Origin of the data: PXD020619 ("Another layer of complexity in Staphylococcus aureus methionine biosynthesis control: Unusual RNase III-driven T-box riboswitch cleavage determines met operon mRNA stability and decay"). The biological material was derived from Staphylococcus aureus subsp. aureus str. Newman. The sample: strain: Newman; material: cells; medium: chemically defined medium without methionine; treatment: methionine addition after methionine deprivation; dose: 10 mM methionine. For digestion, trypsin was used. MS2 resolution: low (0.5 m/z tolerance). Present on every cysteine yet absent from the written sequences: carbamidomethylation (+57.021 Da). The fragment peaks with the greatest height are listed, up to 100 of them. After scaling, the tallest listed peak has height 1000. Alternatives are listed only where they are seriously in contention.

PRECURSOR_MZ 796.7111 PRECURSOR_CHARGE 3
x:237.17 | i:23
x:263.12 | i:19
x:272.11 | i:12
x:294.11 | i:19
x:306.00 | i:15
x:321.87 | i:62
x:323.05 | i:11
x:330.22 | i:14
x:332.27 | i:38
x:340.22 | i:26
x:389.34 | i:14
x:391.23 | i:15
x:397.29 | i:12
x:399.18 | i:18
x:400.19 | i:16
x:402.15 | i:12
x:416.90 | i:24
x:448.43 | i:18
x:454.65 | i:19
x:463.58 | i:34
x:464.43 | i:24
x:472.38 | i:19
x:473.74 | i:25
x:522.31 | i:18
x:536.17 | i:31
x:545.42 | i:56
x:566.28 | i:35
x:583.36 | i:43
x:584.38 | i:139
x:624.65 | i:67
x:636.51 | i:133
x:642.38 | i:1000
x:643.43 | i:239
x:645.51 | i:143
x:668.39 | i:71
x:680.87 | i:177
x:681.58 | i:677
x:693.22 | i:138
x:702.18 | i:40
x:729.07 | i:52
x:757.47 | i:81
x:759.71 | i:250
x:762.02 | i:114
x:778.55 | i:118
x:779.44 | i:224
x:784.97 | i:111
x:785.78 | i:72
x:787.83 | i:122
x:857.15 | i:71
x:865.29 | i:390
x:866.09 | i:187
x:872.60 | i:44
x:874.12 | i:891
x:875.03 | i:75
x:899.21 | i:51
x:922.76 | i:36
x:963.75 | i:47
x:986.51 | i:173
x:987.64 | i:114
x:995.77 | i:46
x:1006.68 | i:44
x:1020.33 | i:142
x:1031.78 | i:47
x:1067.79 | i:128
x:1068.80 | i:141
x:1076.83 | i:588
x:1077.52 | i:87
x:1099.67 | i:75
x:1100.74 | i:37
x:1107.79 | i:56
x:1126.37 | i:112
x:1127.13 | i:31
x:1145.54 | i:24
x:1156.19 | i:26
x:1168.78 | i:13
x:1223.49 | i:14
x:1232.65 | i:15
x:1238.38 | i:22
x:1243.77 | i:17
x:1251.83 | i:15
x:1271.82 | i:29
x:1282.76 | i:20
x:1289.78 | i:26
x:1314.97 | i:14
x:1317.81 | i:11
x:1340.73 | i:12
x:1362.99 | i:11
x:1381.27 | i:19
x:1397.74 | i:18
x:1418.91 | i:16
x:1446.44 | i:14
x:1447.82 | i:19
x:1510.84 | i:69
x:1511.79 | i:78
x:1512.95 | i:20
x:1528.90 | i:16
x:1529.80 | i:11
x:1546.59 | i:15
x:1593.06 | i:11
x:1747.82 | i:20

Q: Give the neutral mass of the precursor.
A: 2387.111 Da, from (m/z − 1.00728) × 3.

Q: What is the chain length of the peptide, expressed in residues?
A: Residues: 22.

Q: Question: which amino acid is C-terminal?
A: Residue: arginine (R).

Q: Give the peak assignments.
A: 237.17 is b2; 321.87 is y6²⁺; 332.27 is b3-H2O; 545.42 is y5; 636.51 is b12-H2O²⁺; 642.38 is y6; 643.43 is y6 iso1; 645.51 is b12²⁺; 693.22 is b13-H2O²⁺ or b13-NH3²⁺; 702.18 is b13²⁺; 757.47 is y7; 759.71 is b14²⁺; 865.29 is b16-H2O²⁺ or b16-NH3²⁺; 874.12 is b16²⁺; 922.76 is b17²⁺; 963.75 is y18²⁺; 986.51 is y9; 987.64 is y9 iso1; 1006.68 is b19²⁺; 1020.33 is y19²⁺; 1067.79 is y20-H2O²⁺ or y20-NH3²⁺; 1076.83 is y20²⁺; 1099.67 is y10; 1100.74 is y10 iso1; 1107.79 is b21²⁺; 1126.37 is y21²⁺; 1145.54 is b10; 1289.78 is b12

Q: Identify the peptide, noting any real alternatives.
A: HVLIEMHGNNGSIDNDPPAAMR (99%)

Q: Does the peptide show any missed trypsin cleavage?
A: No, none.

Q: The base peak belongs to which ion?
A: Identity of m/z 642.38: y6 - the last 6 residues (PPAAMR), charge 1+.

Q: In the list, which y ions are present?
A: y5, y6, y7, y9, y10, y18, y19, y20 and y21.